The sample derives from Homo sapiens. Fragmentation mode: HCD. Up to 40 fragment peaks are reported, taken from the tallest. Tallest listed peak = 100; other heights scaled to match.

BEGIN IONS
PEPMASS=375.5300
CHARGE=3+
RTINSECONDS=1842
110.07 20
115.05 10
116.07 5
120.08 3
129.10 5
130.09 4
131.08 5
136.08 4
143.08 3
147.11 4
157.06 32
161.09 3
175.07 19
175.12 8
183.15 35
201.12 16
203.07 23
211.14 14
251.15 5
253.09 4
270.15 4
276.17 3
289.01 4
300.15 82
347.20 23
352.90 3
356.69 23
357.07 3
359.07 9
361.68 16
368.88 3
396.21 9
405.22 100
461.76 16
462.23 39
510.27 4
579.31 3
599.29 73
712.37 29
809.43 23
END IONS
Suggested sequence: SDIPLHDATR
Confidence: 50%
Alternatives: SDIPIHDATR, probability 50%
These differ only by I and L, which have the same mass.
Measured neutral mass: 1123.568 Da
Ion assignments (first sequence): H immonium = 110.07; a2+ = 175.07; y1+ = 175.12; internal IP-CO = 183.15; b2+ = 203.07; internal IP = 211.14; internal LH = 251.15; internal HD = 253.09; y2+ = 276.17; y5++ = 300.15; y3+ = 347.20; y6++ = 356.69; y7-H2O++ = 396.21; y7++ = 405.22; y8++ = 461.76; y4+ = 462.23; y9-H2O++ = 510.27; y5+ = 599.29; y6+ = 712.37; y7+ = 809.43